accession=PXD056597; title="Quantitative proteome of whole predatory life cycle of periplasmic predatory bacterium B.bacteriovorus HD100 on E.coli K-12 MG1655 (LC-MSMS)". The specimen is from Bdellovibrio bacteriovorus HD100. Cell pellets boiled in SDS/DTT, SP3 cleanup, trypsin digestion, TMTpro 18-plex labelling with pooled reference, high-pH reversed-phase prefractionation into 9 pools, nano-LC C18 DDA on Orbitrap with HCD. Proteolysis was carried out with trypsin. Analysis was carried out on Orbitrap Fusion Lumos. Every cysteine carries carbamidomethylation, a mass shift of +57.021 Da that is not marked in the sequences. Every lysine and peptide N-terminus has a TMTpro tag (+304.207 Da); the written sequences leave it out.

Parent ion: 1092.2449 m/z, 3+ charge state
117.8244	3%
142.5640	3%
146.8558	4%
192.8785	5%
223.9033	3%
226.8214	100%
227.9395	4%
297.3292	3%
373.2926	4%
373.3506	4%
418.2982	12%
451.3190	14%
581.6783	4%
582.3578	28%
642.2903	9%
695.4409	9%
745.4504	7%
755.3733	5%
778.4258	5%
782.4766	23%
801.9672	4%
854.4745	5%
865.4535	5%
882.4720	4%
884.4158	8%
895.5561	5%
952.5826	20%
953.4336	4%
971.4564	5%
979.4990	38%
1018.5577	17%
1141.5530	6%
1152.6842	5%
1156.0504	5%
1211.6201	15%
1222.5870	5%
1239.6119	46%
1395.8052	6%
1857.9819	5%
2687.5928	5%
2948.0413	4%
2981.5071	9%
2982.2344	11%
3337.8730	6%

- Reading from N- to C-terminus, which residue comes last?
  Lysine, written K.

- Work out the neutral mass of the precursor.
  Evaluating 3 × (m/z − 1.00728) gives 3273.713 Da.

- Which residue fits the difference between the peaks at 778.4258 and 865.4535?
  Gap: 87.0277 | Match: serine (S) | Residue mass: 87.0320

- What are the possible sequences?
  ITGSDSNPYPPMSTQLESLGISIMK
Estimated confidence: 0.99
Runners-up: none in contention

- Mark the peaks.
  * 1239.6119 = b9
* 979.4990 = b7
* 582.3578 = y2
* 782.4766 = y4
* 952.5826 = y6
* 1018.5577 = y16++
* 1211.6201 = a9
* 451.3190 = y1
* 418.2982 = b1
* 642.2903 = int(PPMSTQ)
* 695.4409 = y3
* 778.4258 = b5
* 895.5561 = y5
* 865.4535 = b6
* 1222.5870 = b9-NH3
* 1152.6842 = y8

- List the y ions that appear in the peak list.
  y1, y2, y3, y4, y5, y6, y8 and y16.

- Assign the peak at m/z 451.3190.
  Ion y1 is the peak at m/z 451.3190: the last residue (K), charge 1+.

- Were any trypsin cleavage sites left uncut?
  None present.

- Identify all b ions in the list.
  b1, b5, b6, b7 and b9.